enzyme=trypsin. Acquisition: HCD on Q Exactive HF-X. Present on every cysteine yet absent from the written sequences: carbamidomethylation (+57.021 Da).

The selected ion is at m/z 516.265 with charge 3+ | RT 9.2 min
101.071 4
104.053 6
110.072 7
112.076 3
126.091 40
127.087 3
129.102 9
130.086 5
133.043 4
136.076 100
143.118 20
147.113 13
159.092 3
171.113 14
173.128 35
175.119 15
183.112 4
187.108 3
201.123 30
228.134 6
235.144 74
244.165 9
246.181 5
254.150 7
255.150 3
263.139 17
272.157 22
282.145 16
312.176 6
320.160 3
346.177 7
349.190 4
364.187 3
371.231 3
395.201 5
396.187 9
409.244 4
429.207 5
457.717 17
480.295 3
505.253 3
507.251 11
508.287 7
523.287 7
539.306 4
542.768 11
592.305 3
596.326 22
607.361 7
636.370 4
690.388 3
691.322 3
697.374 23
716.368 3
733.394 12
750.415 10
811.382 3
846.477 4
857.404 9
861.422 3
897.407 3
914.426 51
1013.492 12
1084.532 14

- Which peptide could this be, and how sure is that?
  YVTVAVGCTGGK(ac)HR (secure)

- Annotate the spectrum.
  Imm-H = 110.072, Imm-K(ac)-NH3 = 126.091, Imm-C(cam) = 133.043, Imm-Y = 136.076, Imm-K(ac) = 143.118, int. VA = 171.113, int. VT-CO = 173.128, y1 = 175.119, int. VT-H2O = 183.112, int. VT = 201.123, int. GK(ac) = 228.134, a2 = 235.144, b2 = 263.139, y2 = 312.176, b3-H2O = 346.177, y6^2 = 349.190, b3 = 364.187, int. VTVA = 371.231, y7^2 = 429.207, y8^2 = 457.717, y9^2 = 507.251, y4 = 539.306, y10^2 = 542.768, y11^2 = 592.305, y5 = 596.326, b7 = 690.388, y6 = 697.374, y7 = 857.404, y8-NH3 = 897.407, y8 = 914.426, y9 = 1013.492, y10 = 1084.532

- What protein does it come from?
  Nucleotide-binding protein SCO1952 (SCO1952, Q9Z513), residues 257 to 270.

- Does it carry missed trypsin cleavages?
  There are none.